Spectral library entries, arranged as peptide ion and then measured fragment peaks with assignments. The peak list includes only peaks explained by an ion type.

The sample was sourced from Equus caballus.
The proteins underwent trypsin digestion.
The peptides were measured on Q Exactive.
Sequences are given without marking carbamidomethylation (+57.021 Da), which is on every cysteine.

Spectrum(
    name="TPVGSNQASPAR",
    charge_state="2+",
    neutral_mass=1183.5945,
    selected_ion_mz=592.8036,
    peak_list=[
    (169.13, 488, "internal-PV-CO"),
    (171.11, 558, "a2"),
    (175.12, 222, "y1"),
    (197.13, 146, "internal-PV"),
    (199.11, 478, "b2"),
    (254.15, 93, "internal-PVG"),
    (280.16, 67, "b3-H2O"),
    (298.18, 65, "b3"),
    (326.18, 157, "y3-NH3"),
    (343.21, 141, "y3"),
    (355.20, 51, "b4"),
    (363.19, 47, "y7-H2O^2"),
    (430.24, 196, "y4"),
    (501.28, 188, "y5"),
    (542.28, 128, "y11^2"),
    (612.31, 54, "y6-NH3"),
    (629.34, 113, "y6"),
    (743.38, 162, "y7"),
    (830.41, 149, "y8"),
    (869.42, 54, "y9-H2O"),
    (870.40, 62, "y9-NH3"),
    (887.43, 999, "y9"),
    (986.50, 468, "y10")
]
)
Estimated confidence: very strong, 99%